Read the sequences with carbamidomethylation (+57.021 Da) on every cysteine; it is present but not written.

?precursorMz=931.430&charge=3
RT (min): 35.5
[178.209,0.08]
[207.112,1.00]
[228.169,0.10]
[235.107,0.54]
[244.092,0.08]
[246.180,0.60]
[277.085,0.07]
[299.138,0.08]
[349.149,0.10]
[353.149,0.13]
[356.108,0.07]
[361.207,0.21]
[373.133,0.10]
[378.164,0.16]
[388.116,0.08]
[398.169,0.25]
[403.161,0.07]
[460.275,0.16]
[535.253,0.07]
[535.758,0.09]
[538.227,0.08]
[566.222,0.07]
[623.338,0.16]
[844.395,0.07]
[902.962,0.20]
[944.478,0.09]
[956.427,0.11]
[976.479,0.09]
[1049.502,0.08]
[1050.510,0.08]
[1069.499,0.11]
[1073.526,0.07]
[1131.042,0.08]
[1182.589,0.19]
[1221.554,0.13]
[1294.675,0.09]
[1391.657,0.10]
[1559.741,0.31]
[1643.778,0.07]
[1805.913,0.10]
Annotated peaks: 246.180 (y2); 361.207 (y3); 460.275 (y4); 623.338 (y5); 1294.675 (y10); 902.962 (y16^2); 976.479 (y17^2); 235.107 (b2); 398.169 (b3); 228.169 (y2-18); 944.478 (y17-64^2); 566.222 (b5-17); 207.112 (a2); 244.092 (internal NE); 277.085 (internal EM[Oxidation]); 349.149 (internal YAN); 373.133 (internal NEE); 378.164 (internal YVD); 403.161 (internal CEL)
Interpretation: AYYANEEM[Oxidation]PAGLGDRCELLYVDVK 90%
Theoretical neutral mass: 2791.2833 Da | Bond coverage: 9 of 23 | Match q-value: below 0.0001 | Measured neutral mass: 2791.268 Da

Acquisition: The sample comes from Flavobacterium johnsoniae UW101. The sample: strain: UW101; material: soluble fraction; extract: SDS-PAGE gel bands, trypsin digest. Cleavage enzyme: trypsin. Instrument = Orbitrap Fusion Lumos.